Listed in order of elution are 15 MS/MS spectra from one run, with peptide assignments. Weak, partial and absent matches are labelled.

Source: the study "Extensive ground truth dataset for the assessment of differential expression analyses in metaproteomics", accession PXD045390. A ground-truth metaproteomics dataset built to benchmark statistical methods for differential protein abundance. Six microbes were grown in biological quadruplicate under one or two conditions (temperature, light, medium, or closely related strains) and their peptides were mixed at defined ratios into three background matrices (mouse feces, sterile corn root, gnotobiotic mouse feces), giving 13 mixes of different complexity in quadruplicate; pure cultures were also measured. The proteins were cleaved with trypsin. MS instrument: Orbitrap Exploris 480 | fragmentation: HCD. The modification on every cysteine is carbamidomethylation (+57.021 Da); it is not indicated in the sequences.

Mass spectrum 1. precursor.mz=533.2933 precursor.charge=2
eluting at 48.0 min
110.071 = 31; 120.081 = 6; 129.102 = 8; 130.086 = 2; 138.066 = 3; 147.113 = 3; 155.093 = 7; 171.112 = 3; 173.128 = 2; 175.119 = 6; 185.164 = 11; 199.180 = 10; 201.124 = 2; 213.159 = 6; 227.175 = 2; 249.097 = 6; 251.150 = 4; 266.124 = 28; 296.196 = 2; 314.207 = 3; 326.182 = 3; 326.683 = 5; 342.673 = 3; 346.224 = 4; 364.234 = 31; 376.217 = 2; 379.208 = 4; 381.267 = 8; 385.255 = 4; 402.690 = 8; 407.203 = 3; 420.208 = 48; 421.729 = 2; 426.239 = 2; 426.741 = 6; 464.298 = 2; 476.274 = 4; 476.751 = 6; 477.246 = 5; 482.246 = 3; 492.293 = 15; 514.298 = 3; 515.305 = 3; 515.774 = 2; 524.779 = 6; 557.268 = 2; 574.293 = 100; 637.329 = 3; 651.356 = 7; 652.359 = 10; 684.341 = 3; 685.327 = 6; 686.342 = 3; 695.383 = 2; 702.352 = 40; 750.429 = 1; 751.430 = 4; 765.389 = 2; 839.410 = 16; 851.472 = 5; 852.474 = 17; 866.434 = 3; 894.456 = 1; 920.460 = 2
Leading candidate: LLHQPSGGTR (secure)
Modified residues: none
Calculated mass: 1064.5727 Da
Explained intensity: 67%
Termini: one end was not made by the enzyme
Peak annotations: 110.071: immonium H, 175.119: y1, 199.180: a2, 227.175: b2, 251.150: internal LH, 266.124: internal HQ, 342.673: y7-H2O++, 346.224: b3-H2O, 364.234: b3, 379.208: internal LHQ, 420.208: y8++, 464.298: a4, 476.751: y9++, 477.246: y5, 492.293: b4, 524.779: parent-NH3++, 557.268: y6-NH3, 574.293: y6, 684.341: y7-H2O, 685.327: y7-NH3, 702.352: y7, 839.410: y8

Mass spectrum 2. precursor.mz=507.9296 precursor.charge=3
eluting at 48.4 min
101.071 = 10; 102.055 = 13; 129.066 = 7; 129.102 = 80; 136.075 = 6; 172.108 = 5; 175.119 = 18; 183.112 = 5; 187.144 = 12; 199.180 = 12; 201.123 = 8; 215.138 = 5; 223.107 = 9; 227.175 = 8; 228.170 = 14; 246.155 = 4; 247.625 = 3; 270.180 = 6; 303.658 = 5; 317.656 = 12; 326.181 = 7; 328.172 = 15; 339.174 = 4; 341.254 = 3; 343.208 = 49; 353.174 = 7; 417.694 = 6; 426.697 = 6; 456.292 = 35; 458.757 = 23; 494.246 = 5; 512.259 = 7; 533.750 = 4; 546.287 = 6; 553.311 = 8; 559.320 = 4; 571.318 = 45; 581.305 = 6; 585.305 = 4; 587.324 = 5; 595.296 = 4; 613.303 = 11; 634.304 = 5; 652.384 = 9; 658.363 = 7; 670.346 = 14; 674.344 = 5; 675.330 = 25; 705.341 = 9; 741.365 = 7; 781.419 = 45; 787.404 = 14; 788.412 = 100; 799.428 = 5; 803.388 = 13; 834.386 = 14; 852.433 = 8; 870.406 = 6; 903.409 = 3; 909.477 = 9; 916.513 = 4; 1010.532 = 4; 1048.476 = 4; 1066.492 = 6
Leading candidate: no peptide assigned

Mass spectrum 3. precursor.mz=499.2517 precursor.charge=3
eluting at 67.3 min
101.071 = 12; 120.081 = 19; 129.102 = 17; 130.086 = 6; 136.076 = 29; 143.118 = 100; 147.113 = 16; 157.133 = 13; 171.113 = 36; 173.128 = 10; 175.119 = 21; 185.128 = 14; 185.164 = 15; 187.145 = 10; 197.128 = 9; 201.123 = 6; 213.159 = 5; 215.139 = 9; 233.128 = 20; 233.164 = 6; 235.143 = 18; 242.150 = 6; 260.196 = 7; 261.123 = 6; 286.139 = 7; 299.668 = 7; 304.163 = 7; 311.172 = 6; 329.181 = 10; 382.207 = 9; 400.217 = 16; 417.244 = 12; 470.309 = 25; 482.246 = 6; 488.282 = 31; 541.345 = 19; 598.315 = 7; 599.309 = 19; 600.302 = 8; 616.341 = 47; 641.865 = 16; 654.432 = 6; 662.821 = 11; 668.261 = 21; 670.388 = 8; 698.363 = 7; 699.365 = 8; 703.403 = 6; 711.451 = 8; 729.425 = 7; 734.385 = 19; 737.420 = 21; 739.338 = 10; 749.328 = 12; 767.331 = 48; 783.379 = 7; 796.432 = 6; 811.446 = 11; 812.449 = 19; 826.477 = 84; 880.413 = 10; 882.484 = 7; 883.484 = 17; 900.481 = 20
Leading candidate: no peptide assigned

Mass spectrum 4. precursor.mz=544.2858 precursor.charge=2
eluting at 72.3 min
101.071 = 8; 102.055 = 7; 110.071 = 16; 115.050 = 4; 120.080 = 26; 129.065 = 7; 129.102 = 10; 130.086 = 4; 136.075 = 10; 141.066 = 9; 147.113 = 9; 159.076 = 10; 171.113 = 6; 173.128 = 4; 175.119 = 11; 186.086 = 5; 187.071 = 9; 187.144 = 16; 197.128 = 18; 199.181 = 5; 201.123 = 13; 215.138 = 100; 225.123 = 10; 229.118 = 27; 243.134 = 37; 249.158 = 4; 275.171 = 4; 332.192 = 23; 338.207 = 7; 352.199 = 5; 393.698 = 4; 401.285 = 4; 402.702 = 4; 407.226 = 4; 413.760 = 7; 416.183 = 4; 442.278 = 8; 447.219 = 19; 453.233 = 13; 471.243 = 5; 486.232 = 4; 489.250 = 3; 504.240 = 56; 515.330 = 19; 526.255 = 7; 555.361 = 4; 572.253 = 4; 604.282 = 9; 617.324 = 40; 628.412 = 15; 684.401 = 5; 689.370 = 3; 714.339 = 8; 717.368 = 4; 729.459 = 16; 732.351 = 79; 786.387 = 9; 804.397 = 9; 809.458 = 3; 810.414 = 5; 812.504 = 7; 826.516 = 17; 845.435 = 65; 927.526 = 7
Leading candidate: EIIDLGN(+0.98)GQK (secure)
Modified residues: deamidation on N7
Calculated mass: 1086.5557 Da
Explained intensity: 62%
Peak annotations: 101.071: immonium Q, 102.055: a1, 129.102: y1-H2O, 130.086: y1-NH3, 147.113: y1, 171.113: internal LG, 186.086: internal GQ, 201.123: internal ID-CO, 215.138: a2, 225.123: b2-H2O, 229.118: internal ID, 243.134: b2, 275.171: y2, 332.192: y3, 338.207: b3-H2O, 447.219: y4, 453.233: b4-H2O, 471.243: b4, 504.240: y5, 617.324: y6, 714.339: y7-H2O, 732.351: y7, 845.435: y8

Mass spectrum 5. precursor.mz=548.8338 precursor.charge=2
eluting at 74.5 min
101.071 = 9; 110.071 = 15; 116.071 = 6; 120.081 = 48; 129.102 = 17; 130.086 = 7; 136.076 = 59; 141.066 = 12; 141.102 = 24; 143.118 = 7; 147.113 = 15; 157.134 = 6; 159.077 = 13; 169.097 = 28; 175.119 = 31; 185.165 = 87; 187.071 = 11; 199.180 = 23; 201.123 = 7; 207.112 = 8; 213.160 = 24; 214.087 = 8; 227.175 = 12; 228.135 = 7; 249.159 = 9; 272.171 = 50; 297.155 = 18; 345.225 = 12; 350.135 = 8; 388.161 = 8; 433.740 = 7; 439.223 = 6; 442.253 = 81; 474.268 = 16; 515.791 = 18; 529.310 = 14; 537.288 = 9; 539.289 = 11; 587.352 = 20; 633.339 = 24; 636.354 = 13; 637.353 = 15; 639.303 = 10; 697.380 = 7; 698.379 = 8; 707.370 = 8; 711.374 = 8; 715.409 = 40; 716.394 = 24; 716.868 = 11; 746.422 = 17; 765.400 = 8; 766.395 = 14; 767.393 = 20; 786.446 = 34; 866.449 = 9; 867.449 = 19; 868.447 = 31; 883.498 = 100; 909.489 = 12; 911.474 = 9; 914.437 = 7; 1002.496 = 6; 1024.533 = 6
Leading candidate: VIPAQLEGIR via the M+1 peak (secure)
Modified residues: none
Calculated mass: 1094.6448 Da
Explained intensity: 40%
Peak annotations: 101.071: immonium Q, 175.119: y1, 185.165: a2, 213.160: b2, 297.155: internal PAQ, 345.225: y3, 433.740: y8-NH3++, 442.253: y8++, 474.268: y4, 587.352: y5, 698.379: y6-NH3, 715.409: y6, 786.446: y7, 883.498: y8

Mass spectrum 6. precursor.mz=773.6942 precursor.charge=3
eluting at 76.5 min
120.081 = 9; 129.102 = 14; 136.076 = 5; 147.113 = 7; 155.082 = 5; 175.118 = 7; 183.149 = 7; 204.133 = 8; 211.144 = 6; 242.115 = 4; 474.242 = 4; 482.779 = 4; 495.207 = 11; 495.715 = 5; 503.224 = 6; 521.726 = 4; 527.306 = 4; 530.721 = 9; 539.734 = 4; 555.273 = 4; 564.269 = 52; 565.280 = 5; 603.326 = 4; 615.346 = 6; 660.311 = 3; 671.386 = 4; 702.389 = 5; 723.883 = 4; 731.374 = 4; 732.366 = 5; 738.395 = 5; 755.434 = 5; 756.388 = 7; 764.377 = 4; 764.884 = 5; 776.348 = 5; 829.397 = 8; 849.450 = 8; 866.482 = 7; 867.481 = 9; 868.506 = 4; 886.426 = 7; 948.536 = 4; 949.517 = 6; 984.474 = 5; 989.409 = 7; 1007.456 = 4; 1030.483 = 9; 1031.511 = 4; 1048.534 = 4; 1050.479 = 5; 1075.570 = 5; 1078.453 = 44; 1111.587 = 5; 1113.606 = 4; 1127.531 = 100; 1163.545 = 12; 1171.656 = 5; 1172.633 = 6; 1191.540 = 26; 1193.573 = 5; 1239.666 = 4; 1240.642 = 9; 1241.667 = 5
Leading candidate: DDGRGGAFSGSAIPGSGPEGEEIR via the M+1 peak (probable)
Modified residues: none
Calculated mass: 2317.0571 Da
Explained intensity: 57%
Peak annotations: 120.081: immonium F, 155.082: internal PG, 175.118: y1, 183.149: internal IP-CO, 211.144: internal IP, 242.115: internal PGS, 495.207: b11-H2O++, 530.721: b12-H2O++, 539.734: b12++, 564.269: y11++, 829.397: y7, 886.426: y8, 989.409: b11-H2O, 1030.483: y10, 1078.453: b12, 1127.531: y11, 1163.545: a13, 1191.540: b13

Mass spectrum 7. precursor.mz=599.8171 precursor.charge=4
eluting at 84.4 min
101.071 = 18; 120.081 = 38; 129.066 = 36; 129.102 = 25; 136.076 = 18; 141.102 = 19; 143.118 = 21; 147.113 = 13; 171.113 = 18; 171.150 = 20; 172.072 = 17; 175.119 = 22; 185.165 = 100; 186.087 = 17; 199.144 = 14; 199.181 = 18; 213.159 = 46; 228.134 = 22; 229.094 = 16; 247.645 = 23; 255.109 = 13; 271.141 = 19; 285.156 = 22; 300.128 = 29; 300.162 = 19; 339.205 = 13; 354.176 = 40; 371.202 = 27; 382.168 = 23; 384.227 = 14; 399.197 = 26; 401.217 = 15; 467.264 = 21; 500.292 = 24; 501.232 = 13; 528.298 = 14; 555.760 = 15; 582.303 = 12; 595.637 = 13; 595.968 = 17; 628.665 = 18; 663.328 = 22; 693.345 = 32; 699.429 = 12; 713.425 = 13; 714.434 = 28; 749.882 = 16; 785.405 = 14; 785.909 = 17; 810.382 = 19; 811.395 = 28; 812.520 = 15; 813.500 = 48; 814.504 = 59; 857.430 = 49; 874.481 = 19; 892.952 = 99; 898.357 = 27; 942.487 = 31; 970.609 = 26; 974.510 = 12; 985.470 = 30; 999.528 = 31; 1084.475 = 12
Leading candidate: AGGNVLVAGSAIFKGDTVEDYRR via the M+1 peak (secure)
Modified residues: none
Calculated mass: 2394.2292 Da
Explained intensity: 42%
Peak annotations: 101.071: a2, 120.081: immonium F, 129.066: b2, 136.076: immonium Y, 175.119: y1, 186.087: b3, 228.134: internal VAG, 229.094: internal GGN, 247.645: y3++, 271.141: internal GNV, 300.128: b4, 371.202: a5, 382.168: b5-NH3, 384.227: internal GNVL, 399.197: b5, 555.760: y9++, 595.637: y16+++, 595.968: y16+++ M+1, 628.665: y17+++, 693.345: y11++, 749.882: y12++, 785.405: y13++, 785.909: y13++ M+1, 857.430: y15++, 892.952: y16++, 942.487: y17++

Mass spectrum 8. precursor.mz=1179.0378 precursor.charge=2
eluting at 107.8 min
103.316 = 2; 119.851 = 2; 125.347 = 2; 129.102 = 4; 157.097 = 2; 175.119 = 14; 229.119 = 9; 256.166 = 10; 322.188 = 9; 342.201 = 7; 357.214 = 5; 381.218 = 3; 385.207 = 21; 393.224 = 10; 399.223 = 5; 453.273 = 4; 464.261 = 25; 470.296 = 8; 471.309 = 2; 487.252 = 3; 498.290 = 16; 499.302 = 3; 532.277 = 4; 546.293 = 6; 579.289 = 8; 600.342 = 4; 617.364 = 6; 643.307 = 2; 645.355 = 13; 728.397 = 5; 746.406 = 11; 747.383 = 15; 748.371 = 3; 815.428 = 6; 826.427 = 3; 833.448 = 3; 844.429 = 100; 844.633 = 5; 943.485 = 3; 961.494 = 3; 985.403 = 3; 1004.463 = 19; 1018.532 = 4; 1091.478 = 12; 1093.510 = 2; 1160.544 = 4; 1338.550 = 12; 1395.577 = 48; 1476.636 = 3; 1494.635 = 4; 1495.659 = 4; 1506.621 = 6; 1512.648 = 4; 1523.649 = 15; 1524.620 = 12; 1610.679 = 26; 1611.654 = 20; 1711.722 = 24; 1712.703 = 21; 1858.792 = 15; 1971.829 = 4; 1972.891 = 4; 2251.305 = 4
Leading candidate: GVVELFTSQGCSSCPPADAAFR via the M+1 peak (secure)
Modified residues: only the fixed ones
Calculated mass: 2355.0624 Da
Explained intensity: 80%
Peak annotations: 129.102: a2, 157.097: b2, 175.119: y1, 229.119: internal VE, 256.166: b3, 322.188: y2, 342.201: internal VEL, 357.214: a4, 385.207: b4, 393.224: y3, 464.261: y4, 470.296: a5, 498.290: b5, 579.289: y5, 617.364: a6, 645.355: b6, 728.397: b7-H2O, 746.406: b7, 747.383: y7, 815.428: b8-H2O, 826.427: y8-H2O, 833.448: b8, 844.429: y8, 943.485: b9-H2O, 961.494: b9, 1004.463: y9, 1018.532: b10, 1091.478: y10, 1160.544: b11-H2O, 1338.550: y12, 1395.577: y13, 1494.635: b14-H2O, 1506.621: y14-NH3, 1512.648: b14, 1523.649: y14, 1610.679: y15, 1711.722: y16, 1858.792: y17

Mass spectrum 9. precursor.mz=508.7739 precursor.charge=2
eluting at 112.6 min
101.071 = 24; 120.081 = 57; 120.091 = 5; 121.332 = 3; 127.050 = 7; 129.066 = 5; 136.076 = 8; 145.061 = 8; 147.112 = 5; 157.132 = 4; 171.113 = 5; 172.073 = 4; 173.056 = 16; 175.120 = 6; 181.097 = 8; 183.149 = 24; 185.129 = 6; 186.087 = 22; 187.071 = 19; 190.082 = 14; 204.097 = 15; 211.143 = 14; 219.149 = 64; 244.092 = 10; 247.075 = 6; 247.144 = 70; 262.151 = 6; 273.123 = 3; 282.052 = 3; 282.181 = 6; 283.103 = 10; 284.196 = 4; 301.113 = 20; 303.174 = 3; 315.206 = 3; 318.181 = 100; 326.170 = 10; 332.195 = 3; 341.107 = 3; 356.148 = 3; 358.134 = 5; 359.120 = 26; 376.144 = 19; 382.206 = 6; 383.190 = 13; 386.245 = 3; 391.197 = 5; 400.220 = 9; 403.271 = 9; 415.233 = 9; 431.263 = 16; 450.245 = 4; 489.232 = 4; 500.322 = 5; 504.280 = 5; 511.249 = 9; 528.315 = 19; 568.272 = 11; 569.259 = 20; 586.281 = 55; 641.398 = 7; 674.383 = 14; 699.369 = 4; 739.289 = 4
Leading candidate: FVALPIN(+0.98)GQG (probable)
Modified residues: deamidation on N7
Calculated mass: 1015.5338 Da
Explained intensity: 80%
Peak annotations: 101.071: immonium Q, 120.081: immonium F, 145.061: internal N(+0.98)G-CO, 157.132: internal AL-CO, 171.113: internal VA, 173.056: internal N(+0.98)G, 183.149: internal LP-CO, 185.129: internal AL, 186.087: y2-H2O, 187.071: y2-NH3, 204.097: y2, 211.143: internal LP, 219.149: a2, 244.092: y3-NH3, 247.144: b2, 282.181: internal ALP, 284.196: internal VAL, 301.113: internal N(+0.98)GQ, 318.181: b3, 326.170: internal PIN(+0.98), 358.134: y4-H2O, 359.120: y4-NH3, 376.144: y4, 383.190: internal PIN(+0.98)G, 403.271: a4, 431.263: b4, 489.232: y5, 500.322: a5, 511.249: internal PIN(+0.98)GQ, 528.315: b5, 569.259: y6-NH3, 586.281: y6, 641.398: b6, 699.369: y7

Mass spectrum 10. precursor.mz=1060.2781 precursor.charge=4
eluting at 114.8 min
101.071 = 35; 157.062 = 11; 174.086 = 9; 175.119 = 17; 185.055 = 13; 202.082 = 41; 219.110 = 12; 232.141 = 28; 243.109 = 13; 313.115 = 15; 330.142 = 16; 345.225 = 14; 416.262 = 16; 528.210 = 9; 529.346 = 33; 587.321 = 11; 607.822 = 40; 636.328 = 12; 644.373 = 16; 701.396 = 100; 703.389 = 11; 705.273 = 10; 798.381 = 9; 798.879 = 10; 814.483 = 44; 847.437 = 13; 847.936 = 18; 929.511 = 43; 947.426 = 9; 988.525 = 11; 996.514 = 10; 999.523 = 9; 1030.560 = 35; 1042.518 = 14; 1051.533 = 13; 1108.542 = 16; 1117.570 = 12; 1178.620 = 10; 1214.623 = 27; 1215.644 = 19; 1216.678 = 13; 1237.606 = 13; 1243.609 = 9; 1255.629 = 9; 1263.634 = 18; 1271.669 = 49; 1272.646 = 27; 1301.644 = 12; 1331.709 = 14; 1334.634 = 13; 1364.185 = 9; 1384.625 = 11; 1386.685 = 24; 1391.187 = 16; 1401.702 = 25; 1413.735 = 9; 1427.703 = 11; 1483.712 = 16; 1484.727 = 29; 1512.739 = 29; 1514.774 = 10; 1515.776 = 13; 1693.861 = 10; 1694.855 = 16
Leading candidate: SNQNTCVNQRPLVTVGDEVN(+0.98)RGDILADGPSTDLGDLALGR (outside chance); else SNQNTCVN(+0.98)QRPLVTVGDEVNRGDILADGPSTDLGDLALGR (outside chance); else SNQN(+0.98)TCVNQRPLVTVGDEVNRGDILADGPSTDLGDLALGR (outside chance); else SNQNTCVNQRPLVTVGDEVNRGDILADGPSTDLGDLALGR via the M+1 peak (outside chance)
Peak annotations for the first candidate: 101.071: immonium Q, 174.086: a2, 175.119: y1, 185.055: b2-NH3, 202.082: b2, 232.141: y2, 243.109: internal NQ, 313.115: b3-NH3, 330.142: b3, 345.225: y3, 416.262: y4, 528.210: b5-NH3, 529.346: y5, 607.822: y12++, 636.328: y13++, 644.373: y6, 701.396: y7, 705.273: b6, 798.381: b14-NH3++, 798.879: b14-NH3++ M+1, 814.483: y8, 847.437: b15-H2O++, 847.936: b15-H2O++ M+1, 929.511: y9, 1030.560: y10, 1117.570: y11, 1178.620: y34+++, 1214.623: y12, 1271.669: y13, 1334.634: b24++, 1364.185: y27++, 1386.685: y14, 1391.187: b25++, 1413.735: y28++, 1512.739: b28++, 1693.861: b15-H2O, 1694.855: b15-NH3

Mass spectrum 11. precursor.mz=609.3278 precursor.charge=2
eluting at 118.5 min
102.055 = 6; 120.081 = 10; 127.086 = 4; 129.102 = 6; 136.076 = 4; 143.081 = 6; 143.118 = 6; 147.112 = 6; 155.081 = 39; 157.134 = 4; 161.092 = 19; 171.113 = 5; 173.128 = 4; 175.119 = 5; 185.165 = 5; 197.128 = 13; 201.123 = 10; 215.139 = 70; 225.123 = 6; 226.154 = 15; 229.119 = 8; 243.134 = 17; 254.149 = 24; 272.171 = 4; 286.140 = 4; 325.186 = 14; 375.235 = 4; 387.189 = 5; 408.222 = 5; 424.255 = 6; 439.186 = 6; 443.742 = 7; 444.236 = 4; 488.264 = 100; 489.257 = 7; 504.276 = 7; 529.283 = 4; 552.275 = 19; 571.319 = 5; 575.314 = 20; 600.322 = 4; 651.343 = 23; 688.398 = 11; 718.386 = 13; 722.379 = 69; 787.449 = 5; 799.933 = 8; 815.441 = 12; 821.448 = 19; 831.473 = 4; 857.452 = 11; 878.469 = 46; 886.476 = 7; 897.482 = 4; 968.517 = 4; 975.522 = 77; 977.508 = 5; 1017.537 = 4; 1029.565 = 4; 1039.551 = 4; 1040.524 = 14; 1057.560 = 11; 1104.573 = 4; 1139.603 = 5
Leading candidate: LSDAIFGLEPR (probable)
Modified residues: none
Calculated mass: 1216.6452 Da
Explained intensity: 9%
Termini: one end was not made by the enzyme
Peak annotations: 102.055: immonium E, 120.081: immonium F, 173.128: a2, 175.119: y1, 201.123: b2, 272.171: y2, 387.189: b4, 571.319: y5, 600.322: parent-H2O++, 718.386: y6, 831.473: y7, 1017.537: y9, 1104.573: y10

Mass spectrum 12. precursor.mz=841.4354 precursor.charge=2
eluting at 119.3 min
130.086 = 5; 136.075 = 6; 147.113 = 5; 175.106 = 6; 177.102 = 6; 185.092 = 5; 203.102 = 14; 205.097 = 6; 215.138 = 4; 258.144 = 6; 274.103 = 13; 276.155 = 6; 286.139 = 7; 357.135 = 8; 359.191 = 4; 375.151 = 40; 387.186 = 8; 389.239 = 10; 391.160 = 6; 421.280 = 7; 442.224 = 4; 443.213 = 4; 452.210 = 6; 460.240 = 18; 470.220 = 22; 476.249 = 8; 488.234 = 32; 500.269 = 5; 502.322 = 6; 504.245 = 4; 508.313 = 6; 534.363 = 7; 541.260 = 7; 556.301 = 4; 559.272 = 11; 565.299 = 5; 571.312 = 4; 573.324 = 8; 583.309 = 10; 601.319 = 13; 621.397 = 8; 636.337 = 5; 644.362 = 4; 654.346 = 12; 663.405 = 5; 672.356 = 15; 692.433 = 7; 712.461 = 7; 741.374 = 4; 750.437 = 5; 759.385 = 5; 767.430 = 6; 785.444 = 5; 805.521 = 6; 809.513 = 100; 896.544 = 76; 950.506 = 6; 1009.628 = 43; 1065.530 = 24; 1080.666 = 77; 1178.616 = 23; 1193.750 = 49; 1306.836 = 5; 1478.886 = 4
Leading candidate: GFEGILN(+0.98)GTSNFVLGR (uncertain)
Peak annotations: 177.102: a2, 205.097: b2, 391.160: b4, 476.249: a5, 504.245: b5, 950.506: y9, 1065.530: y10, 1178.616: y11

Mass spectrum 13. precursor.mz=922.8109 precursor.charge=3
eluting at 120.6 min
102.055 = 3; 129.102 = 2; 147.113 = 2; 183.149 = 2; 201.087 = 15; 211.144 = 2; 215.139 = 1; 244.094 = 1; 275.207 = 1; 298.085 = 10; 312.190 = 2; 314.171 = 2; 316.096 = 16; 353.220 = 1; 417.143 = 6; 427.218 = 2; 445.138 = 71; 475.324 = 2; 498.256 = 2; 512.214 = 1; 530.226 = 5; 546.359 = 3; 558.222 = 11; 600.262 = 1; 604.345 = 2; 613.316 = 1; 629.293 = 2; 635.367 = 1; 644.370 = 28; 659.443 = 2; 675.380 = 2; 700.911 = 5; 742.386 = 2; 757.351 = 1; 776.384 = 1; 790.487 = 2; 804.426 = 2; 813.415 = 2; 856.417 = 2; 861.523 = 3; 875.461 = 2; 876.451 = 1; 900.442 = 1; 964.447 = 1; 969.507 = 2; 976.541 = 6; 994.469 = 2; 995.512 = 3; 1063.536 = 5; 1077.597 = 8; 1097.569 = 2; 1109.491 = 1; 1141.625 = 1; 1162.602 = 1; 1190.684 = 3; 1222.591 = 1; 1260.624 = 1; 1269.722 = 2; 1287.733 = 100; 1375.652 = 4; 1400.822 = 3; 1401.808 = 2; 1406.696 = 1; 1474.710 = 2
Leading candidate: VAEALEYGMVGVNTGLVSTAEAPFGGVK (probable)
Modified residues: none
Calculated mass: 2765.3946 Da
Explained intensity: 7%
Peak annotations: 102.055: immonium E, 129.102: y1-H2O, 147.113: y1, 604.345: y6, 613.316: b6, 675.380: y7, 776.384: b7, 804.426: y8, 875.461: y9, 964.447: b9, 1063.536: y11, 1162.602: y12, 1474.710: b15-NH3

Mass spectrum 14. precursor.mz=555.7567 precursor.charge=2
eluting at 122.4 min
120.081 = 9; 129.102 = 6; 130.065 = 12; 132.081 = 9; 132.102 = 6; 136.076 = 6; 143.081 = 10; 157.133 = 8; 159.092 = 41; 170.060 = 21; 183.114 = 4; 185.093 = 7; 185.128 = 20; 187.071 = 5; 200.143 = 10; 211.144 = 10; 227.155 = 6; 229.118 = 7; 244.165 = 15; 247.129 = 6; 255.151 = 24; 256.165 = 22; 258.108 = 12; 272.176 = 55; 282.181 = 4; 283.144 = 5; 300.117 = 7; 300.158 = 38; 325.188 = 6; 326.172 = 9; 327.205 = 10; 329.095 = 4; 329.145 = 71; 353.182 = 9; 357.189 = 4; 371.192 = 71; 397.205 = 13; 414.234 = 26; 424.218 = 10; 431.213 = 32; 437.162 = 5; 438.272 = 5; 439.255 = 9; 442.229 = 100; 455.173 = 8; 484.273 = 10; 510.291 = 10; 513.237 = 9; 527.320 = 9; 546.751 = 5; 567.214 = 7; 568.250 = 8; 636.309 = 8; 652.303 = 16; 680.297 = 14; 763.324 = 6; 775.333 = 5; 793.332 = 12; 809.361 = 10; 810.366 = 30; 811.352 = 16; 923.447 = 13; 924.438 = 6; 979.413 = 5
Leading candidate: WLGADLPSDL + an aluminium ion in place of three protons (+23.958 Da) (site open) (favoured)
Peak annotations: 132.102: y1, 159.092: immonium W, 229.118: y2-H2O, 247.129: y2, 272.176: a2, 300.117: internal PSD, 357.189: b3, 431.213: y4, 437.162: internal D(+23.96)LPS, 546.751: parent-H2O++, 567.214: b5, 652.303: a6, 680.297: b6, 793.332: y8-H2O, 979.413: b9

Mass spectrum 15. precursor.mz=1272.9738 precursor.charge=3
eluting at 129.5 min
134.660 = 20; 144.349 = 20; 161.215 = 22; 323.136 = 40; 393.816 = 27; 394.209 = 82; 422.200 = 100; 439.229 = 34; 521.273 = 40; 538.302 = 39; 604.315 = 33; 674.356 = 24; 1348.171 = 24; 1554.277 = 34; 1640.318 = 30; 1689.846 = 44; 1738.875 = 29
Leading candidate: QGPGVVTAGDIQTVGDIEILN(+0.98)PEHVICTLDEGAEIR (uncertain); else QGPGVVTAGDIQ(+0.98)TVGDIEILNPEHVICTLDEGAEIR (outside chance)
Too few site-determining ions to place the modification firmly.
Peak annotations for the first candidate: 323.136: b4-NH3, 422.200: b5-NH3, 439.229: b5, 521.273: b6-NH3, 538.302: b6, 674.356: y6, 1554.277: y28++, 1640.318: y30++, 1689.846: y31++, 1738.875: y15